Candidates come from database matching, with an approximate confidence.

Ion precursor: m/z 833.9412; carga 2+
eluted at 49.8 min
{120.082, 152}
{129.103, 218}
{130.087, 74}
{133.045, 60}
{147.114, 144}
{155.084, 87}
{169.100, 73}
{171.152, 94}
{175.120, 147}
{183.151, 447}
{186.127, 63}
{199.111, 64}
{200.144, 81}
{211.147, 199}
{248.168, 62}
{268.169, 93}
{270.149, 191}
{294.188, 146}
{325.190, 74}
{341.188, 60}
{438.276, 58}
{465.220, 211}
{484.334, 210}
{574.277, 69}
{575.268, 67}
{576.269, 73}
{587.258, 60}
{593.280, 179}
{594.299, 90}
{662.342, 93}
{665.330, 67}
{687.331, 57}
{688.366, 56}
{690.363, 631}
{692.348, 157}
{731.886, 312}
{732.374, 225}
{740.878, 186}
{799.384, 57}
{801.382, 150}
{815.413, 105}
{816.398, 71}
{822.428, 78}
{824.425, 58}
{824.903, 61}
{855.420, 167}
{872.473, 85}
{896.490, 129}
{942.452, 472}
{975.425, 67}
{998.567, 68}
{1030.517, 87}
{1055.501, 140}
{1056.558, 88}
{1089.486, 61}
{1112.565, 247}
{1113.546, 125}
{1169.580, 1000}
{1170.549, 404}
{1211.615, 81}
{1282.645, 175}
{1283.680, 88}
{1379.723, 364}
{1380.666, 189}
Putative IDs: {"VSTPIGGLSYVQGC(cam)TK": "high"}
Modified residues: carbamidomethylation on C14 | Chemical formula: C72H119N19O24S | Mass error: +16.9 ppm | Share of listed intensity explained: 62% | Bonds covered: 12 of 15
Peak annotations:
- 129.103: y1-H2O
- 130.087: y1-NH3
- 133.045: immonium C(cam)
- 147.114: y1
- 169.100: b2-H2O
- 183.151: int(PI-CO)
- 199.111: int(TP)
- 211.147: int(PI)
- 248.168: y2
- 268.169: int(PIG)
- 270.149: b3-H2O
- 325.190: int(PIGG)
- 438.276: int(PIGGL)
- 465.220: y4
- 575.268: y5-H2O
- 593.280: y5
- 690.363: y13^2
- 692.348: y6
- 731.886: y14-H2O^2
- 732.374: y14-NH3^2
- 740.878: y14^2
- 855.420: y7
- 942.452: y8
- 1112.565: y10
- 1169.580: y11
- 1282.645: y12
- 1379.723: y13

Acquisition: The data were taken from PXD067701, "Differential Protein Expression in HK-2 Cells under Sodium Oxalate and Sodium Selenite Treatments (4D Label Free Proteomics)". Material from Homo sapiens was analysed. The protease here was trypsin. The spectra come from Q Exactive, and fragmentation was by HCD.